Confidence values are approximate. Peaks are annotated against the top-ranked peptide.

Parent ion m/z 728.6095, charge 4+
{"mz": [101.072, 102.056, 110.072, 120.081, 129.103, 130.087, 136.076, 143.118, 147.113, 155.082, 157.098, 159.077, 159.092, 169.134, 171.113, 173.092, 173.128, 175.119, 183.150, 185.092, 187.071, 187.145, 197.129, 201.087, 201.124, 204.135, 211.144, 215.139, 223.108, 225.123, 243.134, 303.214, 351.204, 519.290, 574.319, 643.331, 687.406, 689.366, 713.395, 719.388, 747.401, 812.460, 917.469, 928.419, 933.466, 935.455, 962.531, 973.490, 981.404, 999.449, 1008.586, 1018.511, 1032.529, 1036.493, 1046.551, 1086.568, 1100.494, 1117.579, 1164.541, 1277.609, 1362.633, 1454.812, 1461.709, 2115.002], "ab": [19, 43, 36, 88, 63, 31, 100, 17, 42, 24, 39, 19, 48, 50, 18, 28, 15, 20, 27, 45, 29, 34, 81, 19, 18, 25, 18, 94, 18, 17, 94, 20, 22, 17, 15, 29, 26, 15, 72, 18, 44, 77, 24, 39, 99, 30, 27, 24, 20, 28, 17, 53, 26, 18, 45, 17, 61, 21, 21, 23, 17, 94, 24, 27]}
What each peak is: y8 = 933.466, y1-H2O = 129.103, y6 = 747.401, immonium E = 102.056, y1 = 147.113, y1-NH3 = 130.087, y9 = 1032.529, y2 = 303.214, b1 = 171.113, a1 = 143.118, y4 = 519.290
First choice: [+57.0215]-LPSPPVTPGMEC[+57.0215]SGVIEAVGEEVTDRK
Estimated confidence: 0.10
Also possible: LPSPPVTPGMEC[+57.0215]SGVIE[+57.0215]AVGEEVTDRK, 0.10; LPSPPVTPGM[+57.0215]EC[+57.0215]SGVIEAVGEEVTDRK, 0.10; LPSPPVTPGME[+57.0215]C[+57.0215]SGVIEAVGEEVTDRK, 0.10
Positional isomers that this scan does not fully resolve.
Precursor neutral mass: 2910.409 Da

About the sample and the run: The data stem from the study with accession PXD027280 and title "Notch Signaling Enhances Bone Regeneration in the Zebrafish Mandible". Organism(s): Danio rerio. Conditions of this sample: material: regenerating mandible tissue. The digest was prepared with trypsin. The measurements were made on Q Exactive HF. Processing: isotope clusters collapsed and converted to charge 1; other peaks left as measured.